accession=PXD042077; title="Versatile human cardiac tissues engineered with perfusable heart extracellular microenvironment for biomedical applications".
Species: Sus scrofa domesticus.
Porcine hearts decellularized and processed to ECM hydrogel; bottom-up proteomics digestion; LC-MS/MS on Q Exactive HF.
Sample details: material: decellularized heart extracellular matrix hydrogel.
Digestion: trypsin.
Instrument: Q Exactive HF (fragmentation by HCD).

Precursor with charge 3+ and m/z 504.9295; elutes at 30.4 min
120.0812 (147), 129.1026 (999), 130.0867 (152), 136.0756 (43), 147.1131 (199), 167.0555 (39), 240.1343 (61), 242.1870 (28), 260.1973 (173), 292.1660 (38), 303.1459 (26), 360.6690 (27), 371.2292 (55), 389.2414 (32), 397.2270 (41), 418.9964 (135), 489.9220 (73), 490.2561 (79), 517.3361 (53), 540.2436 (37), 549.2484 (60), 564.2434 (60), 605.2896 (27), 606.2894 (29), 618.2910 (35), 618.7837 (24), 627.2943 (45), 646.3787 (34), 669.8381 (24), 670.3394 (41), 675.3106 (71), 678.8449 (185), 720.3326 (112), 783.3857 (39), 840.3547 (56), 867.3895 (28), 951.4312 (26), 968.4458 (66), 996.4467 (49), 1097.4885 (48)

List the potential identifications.
[+57.0215]-VYREDFEKEIK
Probability: 0.85

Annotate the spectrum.
120.0812 -> F immonium | 129.1026 -> a1 | 130.0867 -> y1-NH3 | 136.0756 -> Y immonium | 147.1131 -> y1 | 242.1870 -> y2-H2O | 260.1973 -> y2 | 292.1660 -> a2 | 360.6690 -> b5 2+ | 371.2292 -> y3-H2O | 389.2414 -> y3 | 397.2270 -> y6 2+ | 517.3361 -> y4 | 564.2434 -> internal YRED | 618.2910 -> b9-H2O 2+ | 618.7837 -> b9-NH3 2+ | 627.2943 -> b9 2+ | 646.3787 -> y5 | 669.8381 -> y10-H2O 2+ | 678.8449 -> y10 2+ | 720.3326 -> b5 | 968.4458 -> a7 | 996.4467 -> b7

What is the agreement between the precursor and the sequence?
The error is +3.1 ppm relative to the theoretical m/z of 504.9279.